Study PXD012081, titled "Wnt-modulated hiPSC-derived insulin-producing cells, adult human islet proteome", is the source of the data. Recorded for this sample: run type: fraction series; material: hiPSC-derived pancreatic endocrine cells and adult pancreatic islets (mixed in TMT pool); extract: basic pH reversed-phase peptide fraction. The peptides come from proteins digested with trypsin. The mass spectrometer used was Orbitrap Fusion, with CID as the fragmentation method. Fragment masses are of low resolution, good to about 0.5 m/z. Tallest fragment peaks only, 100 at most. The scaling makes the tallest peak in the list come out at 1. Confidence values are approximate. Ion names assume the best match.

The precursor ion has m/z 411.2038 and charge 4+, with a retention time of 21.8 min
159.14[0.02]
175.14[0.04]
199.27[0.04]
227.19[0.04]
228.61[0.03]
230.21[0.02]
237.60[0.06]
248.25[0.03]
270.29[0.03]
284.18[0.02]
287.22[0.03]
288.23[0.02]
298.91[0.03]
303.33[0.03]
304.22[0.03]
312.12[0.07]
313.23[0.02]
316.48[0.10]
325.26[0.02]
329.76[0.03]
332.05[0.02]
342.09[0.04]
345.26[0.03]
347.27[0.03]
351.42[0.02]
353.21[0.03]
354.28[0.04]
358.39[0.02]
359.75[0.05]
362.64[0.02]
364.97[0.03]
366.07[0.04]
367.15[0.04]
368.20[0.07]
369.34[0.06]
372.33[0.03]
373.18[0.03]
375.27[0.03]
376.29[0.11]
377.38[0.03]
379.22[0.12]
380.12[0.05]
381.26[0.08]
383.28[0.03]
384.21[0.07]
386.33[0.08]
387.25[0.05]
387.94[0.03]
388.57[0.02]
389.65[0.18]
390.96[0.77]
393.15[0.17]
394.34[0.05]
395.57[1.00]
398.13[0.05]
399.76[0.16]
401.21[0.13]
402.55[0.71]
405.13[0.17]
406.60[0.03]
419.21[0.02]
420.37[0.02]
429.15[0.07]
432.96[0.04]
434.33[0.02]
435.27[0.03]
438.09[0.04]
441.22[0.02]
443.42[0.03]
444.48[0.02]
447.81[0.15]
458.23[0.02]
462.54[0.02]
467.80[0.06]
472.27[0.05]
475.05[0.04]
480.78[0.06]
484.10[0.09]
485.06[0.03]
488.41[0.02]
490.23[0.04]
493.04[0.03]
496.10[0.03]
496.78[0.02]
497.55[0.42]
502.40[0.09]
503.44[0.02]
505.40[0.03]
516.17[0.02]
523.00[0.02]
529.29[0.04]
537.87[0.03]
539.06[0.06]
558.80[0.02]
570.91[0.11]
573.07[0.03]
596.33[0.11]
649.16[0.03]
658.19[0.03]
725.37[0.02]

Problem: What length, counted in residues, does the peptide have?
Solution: Length: 11 residues.

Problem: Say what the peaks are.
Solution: 497.55 = y7++; 447.81 = y6++; 401.21 = b2; 379.22 = y5++; 570.91 = y8++; 502.40 = b3; 381.26 = y8+++; 312.12 = y2; 175.14 = y1; 287.22 = b1; 503.44 = b3 isotope; 159.14 = W immonium

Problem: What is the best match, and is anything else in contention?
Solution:
#1 (+229.16)-GNTM(+15.99)VHVC(+57.02)WHR	99%

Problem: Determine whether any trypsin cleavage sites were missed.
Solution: None.

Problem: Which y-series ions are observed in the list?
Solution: y1, y2, y5, y6, y7 and y8.